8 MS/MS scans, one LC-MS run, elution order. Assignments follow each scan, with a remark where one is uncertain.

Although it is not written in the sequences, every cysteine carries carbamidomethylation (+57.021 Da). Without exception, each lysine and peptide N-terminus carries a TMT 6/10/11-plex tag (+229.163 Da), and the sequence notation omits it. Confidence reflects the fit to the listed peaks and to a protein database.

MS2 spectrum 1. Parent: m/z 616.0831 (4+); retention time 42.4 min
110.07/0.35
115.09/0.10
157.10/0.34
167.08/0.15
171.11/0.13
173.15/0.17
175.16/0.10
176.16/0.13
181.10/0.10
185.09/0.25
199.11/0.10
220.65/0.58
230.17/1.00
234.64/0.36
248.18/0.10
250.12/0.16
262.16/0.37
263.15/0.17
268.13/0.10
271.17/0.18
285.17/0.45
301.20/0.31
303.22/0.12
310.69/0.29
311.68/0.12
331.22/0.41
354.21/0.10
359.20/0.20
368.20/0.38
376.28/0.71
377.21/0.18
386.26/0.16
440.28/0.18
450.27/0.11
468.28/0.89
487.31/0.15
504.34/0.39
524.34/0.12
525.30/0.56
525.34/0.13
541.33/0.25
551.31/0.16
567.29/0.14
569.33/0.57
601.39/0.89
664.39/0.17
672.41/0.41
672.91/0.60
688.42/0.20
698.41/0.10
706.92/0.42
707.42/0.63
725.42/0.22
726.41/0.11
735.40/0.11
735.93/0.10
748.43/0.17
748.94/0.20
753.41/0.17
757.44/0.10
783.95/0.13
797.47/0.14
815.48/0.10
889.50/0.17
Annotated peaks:
- y1+, 376.28
- y2+, 504.34
- y3+, 601.39
- y3++, 301.20
- y4+, 688.42
- y6+, 889.50
- y8++, 672.41
- b1+, 331.22
- b2+, 468.28
- b2++, 234.64
- b3+, 569.33
- b3++, 285.17
- b5+, 753.41
- b5++, 377.21
- y2-NH3+, 487.31
- y9-H3PO4++, 706.92
- y10-H3PO4++, 757.44
- b2-H2O+, 450.27
- b3-H2O+, 551.31
- b5-H2O+, 735.40
- b5-H2O++, 368.20
- a1+, 303.22
- a2+, 440.28
- a3+, 541.33
- a5+, 725.42
- PS-CO internal, 157.10
- PS-H2O internal, 167.08
- TP-CO internal, 171.11
- TP-H2O internal, 181.10
- PS internal, 185.09
- TP internal, 199.11
- Imm-H, 110.07
- whole tag, 230.17
- y8++ 13C, 672.91
- y9-H3PO4++ 13C, 707.42
Peptide: THTPSPTS[Phospho]PKSNSPQK
Chance of being right: 95%
Competing matches: none in contention
Backbone bonds with an ion: 10 of 15 | Protein: Adenylyl cyclase-associated protein 2 (Cap2, Q9CYT6)

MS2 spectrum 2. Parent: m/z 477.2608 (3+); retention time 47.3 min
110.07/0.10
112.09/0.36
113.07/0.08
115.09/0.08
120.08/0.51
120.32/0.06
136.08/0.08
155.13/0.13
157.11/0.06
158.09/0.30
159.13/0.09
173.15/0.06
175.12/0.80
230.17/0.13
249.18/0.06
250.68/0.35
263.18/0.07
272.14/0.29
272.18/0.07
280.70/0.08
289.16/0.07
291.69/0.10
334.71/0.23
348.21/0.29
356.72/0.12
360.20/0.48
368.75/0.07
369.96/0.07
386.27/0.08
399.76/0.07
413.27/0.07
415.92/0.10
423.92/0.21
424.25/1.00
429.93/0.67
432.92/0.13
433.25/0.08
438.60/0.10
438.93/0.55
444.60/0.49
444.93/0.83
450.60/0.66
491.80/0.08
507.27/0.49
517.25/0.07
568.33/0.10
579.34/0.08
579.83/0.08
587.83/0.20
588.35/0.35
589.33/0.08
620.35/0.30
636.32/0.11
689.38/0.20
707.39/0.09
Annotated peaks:
- y1+, 175.12
- y2+, 289.16
- y3+, 360.20
- y4+, 507.27
- y5+, 620.35
- y6+, 707.39
- b1+, 386.27
- y1-H2O+, 157.11
- y1-NH3+, 158.09
- y2-NH3+, 272.14
- y6-H2O+, 689.38
- b2-NH3++, 263.18
- b4-H3PO4++, 356.72
- b5-H3PO4++, 413.27
- b8-H3PO4++, 579.34
- precursor-H3PO4+++, 444.60
- Imm-R-NH3, 112.09
- Imm-F, 120.08
- whole tag, 230.17
Peptide: RRT[Phospho]SLFANR
Chance of being right: 60%
Competing matches: RRTS[Phospho]LFANR (40%)
Protein: Arf-GAP with GTPase, ANK repeat and PH domain-containing protein 2 (Agap2, Q3UHD9)

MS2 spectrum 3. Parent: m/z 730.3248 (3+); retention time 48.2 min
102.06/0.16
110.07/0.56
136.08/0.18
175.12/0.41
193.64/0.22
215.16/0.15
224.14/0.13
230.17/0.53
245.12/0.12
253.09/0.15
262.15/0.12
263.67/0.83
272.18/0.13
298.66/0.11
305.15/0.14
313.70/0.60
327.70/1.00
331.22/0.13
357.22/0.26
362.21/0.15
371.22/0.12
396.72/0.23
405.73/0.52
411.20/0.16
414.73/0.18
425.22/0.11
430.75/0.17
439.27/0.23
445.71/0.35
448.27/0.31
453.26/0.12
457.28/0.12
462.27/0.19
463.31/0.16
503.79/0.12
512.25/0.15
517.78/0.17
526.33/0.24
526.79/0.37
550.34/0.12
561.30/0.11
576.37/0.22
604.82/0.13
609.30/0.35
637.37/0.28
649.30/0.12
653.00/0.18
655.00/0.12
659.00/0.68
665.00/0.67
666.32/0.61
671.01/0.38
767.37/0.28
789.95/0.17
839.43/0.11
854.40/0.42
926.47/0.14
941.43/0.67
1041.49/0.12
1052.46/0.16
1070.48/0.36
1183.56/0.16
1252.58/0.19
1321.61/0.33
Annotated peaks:
- y1+, 175.12
- y2+, 262.15
- y3+, 425.22
- y4+, 512.25
- y5+, 609.30
- y5++, 305.15
- y6+, 666.32
- y7+, 767.37
- y8+, 854.40
- y9+, 941.43
- y10+, 1070.48
- y11+, 1183.56
- b1++, 193.64
- y2-NH3+, 245.12
- y6-NH3+, 649.30
- y10-H2O+, 1052.46
- y12-H3PO4+, 1252.58
- b3-H3PO4+, 526.33
- b3-H3PO4++, 263.67
- b4-H3PO4++, 327.70
- b5-H3PO4++, 371.22
- b5-H2O++, 411.20
- Imm-E, 102.06
- Imm-Y, 136.08
- whole tag, 230.17
Peptide: RAS[Phospho]QSS[Phospho]LESSTGPSYSR
Chance of being right: 70%
Competing matches: RAS[Phospho]QS[Phospho]SLESSTGPSYSR (25%)
Protein: Regulating synaptic membrane exocytosis protein 2 (Rims2, Q9EQZ7)

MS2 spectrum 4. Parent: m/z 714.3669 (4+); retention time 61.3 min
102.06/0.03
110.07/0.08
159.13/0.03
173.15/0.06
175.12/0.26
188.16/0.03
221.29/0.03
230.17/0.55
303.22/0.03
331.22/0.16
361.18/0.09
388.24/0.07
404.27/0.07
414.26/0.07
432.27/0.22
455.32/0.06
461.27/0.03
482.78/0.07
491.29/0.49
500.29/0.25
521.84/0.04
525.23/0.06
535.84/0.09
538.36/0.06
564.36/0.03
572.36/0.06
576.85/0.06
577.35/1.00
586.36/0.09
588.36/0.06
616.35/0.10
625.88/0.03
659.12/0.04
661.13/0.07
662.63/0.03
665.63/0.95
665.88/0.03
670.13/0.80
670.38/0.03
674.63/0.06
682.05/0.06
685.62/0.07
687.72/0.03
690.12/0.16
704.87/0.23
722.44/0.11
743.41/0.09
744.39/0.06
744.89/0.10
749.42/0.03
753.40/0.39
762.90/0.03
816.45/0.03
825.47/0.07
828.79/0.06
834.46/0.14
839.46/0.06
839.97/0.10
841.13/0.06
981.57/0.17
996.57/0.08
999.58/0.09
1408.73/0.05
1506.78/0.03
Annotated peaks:
- y1+, 175.12
- y3+, 361.18
- b1+, 331.22
- b2+, 432.27
- b4+, 616.35
- b6++, 535.84
- y7-H3PO4+, 981.57
- y7-H3PO4++, 491.29
- y12-H3PO4++, 704.87
- y13-H3PO4++, 753.40
- b2-H2O+, 414.26
- b7-H3PO4++, 577.35
- b8-H3PO4++, 625.88
- b13-H3PO4++, 839.46
- a1+, 303.22
- a2+, 404.27
- a4+, 588.36
- PK internal, 455.32
- PPGSGE internal, 525.23
- Imm-E, 102.06
- whole tag, 230.17
- b13-H3PO4++ 13C, 839.97
Peptide: TTPSPKT[Phospho]PPGSGEPPKS[Phospho]GER
Chance of being right: 75%
Competing matches: TTPSPKT[Phospho]PPGS[Phospho]GEPPKSGER (15%)
Protein: Microtubule-associated protein tau (Mapt, P10637)

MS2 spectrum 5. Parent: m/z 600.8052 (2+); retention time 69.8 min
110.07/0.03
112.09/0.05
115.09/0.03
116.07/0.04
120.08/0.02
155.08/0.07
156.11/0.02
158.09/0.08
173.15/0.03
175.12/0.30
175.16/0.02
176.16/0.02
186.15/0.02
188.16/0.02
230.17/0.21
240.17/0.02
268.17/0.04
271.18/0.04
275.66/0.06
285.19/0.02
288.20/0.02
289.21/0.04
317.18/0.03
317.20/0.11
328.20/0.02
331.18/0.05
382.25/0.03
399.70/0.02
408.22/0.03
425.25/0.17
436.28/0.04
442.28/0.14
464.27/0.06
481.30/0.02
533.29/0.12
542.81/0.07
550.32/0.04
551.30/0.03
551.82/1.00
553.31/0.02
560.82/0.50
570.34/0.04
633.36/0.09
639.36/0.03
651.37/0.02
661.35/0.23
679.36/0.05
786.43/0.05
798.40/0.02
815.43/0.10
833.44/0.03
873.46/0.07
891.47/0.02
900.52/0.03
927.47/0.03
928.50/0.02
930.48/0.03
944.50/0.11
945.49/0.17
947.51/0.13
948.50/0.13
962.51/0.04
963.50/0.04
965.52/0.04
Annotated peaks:
- y1+, 175.12
- y2+, 288.20
- y4+, 442.28
- y5+, 570.34
- b1+, 317.20
- b2+, 464.27
- y1-NH3+, 158.09
- y2-NH3+, 271.18
- y3-NH3+, 328.20
- y4-NH3+, 425.25
- y5-NH3+, 553.31
- y6-H3PO4+, 639.36
- y7-H3PO4+, 786.43
- b3-H3PO4+, 533.29
- b4-H3PO4+, 661.35
- b6-H3PO4+, 815.43
- a1+, 289.21
- a2+, 436.28
- precursor-H3PO4++, 551.82
- PG internal, 155.08
- PGL internal, 268.17
- Imm-R-NH3, 112.09
- Imm-F, 120.08
- whole tag, 230.17
Peptide: SFS[Phospho]QPGLR
Chance of being right: 99%
Competing matches: none in contention
Backbone bonds with an ion: 6 of 7 | Protein: TBC1 domain family member 1 (Tbc1d1, Q60949)

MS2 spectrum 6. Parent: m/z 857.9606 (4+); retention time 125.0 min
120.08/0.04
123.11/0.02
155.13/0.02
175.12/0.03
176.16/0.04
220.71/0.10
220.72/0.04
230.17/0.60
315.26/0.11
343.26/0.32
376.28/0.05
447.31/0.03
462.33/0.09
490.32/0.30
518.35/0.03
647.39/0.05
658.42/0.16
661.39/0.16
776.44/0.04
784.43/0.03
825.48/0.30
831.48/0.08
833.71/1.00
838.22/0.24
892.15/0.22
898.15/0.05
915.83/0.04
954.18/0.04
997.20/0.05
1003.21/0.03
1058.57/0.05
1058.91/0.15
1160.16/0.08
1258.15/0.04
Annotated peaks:
- y1+, 376.28
- y2+, 447.31
- y3+, 518.35
- y4+, 647.39
- y5+, 776.44
- y8++, 661.39
- b1+, 343.26
- b2+, 490.32
- b4+, 658.42
- a1+, 315.26
- a2+, 462.33
- Imm-F, 120.08
- whole tag, 230.17
Peptide: LFPAPPEKS[Phospho]QEETDSTKEEAAK
Chance of being right: 50%
Competing matches: LFPAPPEKSQEET[Phospho]DSTKEEAAK (30%); LFPAPPEKSQEETDS[Phospho]TKEEAAK (5%)
Protein: Secretogranin-3 (Scg3, P47867)

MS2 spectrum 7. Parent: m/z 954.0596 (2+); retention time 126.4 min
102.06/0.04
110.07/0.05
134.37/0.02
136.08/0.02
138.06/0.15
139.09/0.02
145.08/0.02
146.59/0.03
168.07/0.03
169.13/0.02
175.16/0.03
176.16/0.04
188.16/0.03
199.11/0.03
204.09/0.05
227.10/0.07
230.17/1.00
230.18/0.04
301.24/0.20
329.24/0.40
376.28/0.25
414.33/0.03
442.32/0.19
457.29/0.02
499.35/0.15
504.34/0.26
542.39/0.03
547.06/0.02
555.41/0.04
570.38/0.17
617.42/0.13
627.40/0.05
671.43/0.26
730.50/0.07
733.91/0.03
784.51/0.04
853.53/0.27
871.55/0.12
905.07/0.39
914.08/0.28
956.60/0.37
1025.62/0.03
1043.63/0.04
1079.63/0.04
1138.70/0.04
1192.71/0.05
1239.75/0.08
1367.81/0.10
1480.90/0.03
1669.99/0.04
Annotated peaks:
- y1+, 376.28
- y2+, 504.34
- y3+, 617.42
- y4+, 730.50
- y6+, 956.60
- b1+, 329.24
- b2+, 442.32
- b3+, 499.35
- b4+, 570.38
- b5+, 671.43
- b6+, 784.51
- y7-H3PO4+, 1025.62
- y8-H3PO4+, 1138.70
- y9-H3PO4+, 1239.75
- y11-H3PO4+, 1367.81
- y12-H3PO4+, 1480.90
- b7-H3PO4+, 853.53
- b9-H3PO4+, 1079.63
- b10-H3PO4+, 1192.71
- a1+, 301.24
- a2+, 414.33
- a4+, 542.39
- precursor-H3PO4++, 905.07
- PE-CO internal, 199.11
- PE internal, 227.10
- Imm-E, 102.06
- whole tag, 230.17
Peptide: VLGATLS[Phospho]PELIQK
Chance of being right: 99%
Competing matches: none in contention
Backbone bonds with an ion: 11 of 12 | Protein: Puromycin-sensitive aminopeptidase (Npepps, Q11011)

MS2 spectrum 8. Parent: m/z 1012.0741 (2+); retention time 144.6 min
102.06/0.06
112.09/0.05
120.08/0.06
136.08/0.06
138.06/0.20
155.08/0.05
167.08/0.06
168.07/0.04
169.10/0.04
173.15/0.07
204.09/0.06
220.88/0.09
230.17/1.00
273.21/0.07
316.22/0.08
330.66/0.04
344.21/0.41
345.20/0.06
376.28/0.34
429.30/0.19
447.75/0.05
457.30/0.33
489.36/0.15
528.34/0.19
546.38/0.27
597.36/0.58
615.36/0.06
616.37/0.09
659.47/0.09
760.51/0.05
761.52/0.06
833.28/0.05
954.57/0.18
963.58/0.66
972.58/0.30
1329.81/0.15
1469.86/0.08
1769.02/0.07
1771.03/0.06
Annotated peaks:
- y1+, 376.28
- y2+, 489.36
- y3+, 546.38
- y4+, 659.47
- y5+, 760.51
- b1+, 344.21
- b2+, 457.30
- b3+, 528.34
- b4-H3PO4+, 597.36
- a1+, 316.22
- a2+, 429.30
- Imm-E, 102.06
- whole tag, 230.17
Peptide: NLAS[Phospho]PEGTLATLGLK
Chance of being right: 75%
Competing matches: NLASPEGT[Phospho]LATLGLK (25%)
Protein: DmX-like protein 2 (Dmxl2, Q8BPN8)

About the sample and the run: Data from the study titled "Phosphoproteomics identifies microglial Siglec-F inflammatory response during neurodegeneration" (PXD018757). The sample originates from Mus musculus. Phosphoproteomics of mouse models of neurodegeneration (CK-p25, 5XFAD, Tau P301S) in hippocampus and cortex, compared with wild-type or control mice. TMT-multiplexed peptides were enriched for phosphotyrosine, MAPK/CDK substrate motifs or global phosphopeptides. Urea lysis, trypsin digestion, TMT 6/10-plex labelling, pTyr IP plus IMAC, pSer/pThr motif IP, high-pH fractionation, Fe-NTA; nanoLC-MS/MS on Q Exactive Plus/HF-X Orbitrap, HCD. Conditions of this sample: method: TMT labelled, phosphopeptide enrichment, LC-MS/MS. Peptides were produced with trypsin as the protease. Precursor fragmentation: HCD.